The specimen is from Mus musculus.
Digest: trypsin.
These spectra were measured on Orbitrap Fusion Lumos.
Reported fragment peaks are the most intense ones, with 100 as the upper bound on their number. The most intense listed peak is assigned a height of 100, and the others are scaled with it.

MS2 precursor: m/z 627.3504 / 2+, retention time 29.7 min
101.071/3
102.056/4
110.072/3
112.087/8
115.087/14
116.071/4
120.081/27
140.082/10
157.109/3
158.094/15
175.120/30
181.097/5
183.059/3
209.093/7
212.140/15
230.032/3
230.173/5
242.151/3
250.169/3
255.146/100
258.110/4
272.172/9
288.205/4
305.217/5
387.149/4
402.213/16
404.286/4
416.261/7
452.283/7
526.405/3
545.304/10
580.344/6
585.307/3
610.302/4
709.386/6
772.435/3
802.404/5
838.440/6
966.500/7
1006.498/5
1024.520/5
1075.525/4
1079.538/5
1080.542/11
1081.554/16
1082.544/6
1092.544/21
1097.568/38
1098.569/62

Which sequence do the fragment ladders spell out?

Precursor m/z 627.3504 at 2+ works out to 1252.686 Da neutral mass.

Beginning at water plus a proton (19.018), read the y ions from the C-terminus:
y1 175.120: +156.102 = R
y2 288.205: +113.085 = L/I
y3 416.261: +128.056 = Q
y4 545.304: +129.043 = E
y6 802.404: +257.100 = a gap that fits A + W, or C(+57.02) + P, or E + Q (order open)
Gap between the last y ion and the whole peptide (MH+): 451.29 = F with the terminal +304.21

b series (read from the N-terminus; start 1.007, a proton):
b1 452.283: +451.276 = F with the terminal +304.21
b2 580.344: +128.061 = Q
b3 709.386: +129.042 = E
b4 838.440: +129.054 = E
b5 966.500: +128.060 = Q
Last b -> MH+ - H2O (whole peptide): 269.18 = a gap that fits L/I + R (order open)

The spectrum matches [TMTpro]-FQEEQLR, whose calculated mass is 1252.674 Da. Telling L from I takes more than these masses.

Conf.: very likely, 85%
Assignments:
175.12 → y1
120.08 → F immonium
158.09 → y1-NH3
545.30 → y4
112.09 → R-NH3 immonium
416.26 → y3
452.28 → b1
966.50 → b5
838.44 → b4
580.34 → b2
709.39 → b3
802.40 → y6
305.22 → tag ion
288.21 → y2
102.06 → E immonium
387.15 → int QEE
101.07 → Q immonium
157.11 → y1-H2O